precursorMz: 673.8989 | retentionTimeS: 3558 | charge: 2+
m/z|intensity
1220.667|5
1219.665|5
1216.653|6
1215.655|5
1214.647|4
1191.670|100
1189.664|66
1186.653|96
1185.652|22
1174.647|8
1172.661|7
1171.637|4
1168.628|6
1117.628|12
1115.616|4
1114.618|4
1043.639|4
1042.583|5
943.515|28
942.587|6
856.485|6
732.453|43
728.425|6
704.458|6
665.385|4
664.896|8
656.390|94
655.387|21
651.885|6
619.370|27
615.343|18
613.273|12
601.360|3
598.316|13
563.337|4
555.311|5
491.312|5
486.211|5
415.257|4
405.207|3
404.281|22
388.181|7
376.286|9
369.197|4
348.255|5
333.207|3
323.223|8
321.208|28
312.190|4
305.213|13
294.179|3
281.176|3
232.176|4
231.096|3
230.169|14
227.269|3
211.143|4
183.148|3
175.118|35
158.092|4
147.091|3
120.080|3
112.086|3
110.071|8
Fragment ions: immonium R-NH3 at 112.086, y1-NH3 at 158.092, y1 at 175.118, internal PLT-H2O at 294.179, intact tag at 305.213, internal PLT at 312.190, a1 at 376.286, y3-NH3 at 388.181, b1 at 404.281, y3 at 405.207, b2 at 491.312, y5-NH3 at 598.316, b3-H2O at 601.360, y5 at 615.343, b3 at 619.370, precursor-H2O^2+ at 664.896, precursor-NH3^2+ at 665.385, a4 at 704.458, y6 at 728.425, b4 at 732.453, y7 at 856.485, b6 at 942.587, y8 at 943.515, b7 at 1043.639
Sequences that fit:
#1 [+304.2071]-VSQLPLTER (confidence 99%)
Chemical formula: C53[13C]7H104N14[15N]2O18
Error: -4.3 ppm
Matched intensity: 32%
Protein match: Condensin complex subunit 1 (NCAPD2, Q15021)
Residues: 1230-1238
Species: Homo sapiens
Termini: one end was not made by the enzyme

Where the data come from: Sample species: Homo sapiens. Experimental condition: strain: SK-MEL-28; material: melanoma cells. Proteins were subjected to digestion with trypsin. Tandem mass spectra were obtained on Orbitrap Exploris 480 by means of HCD fragmentation.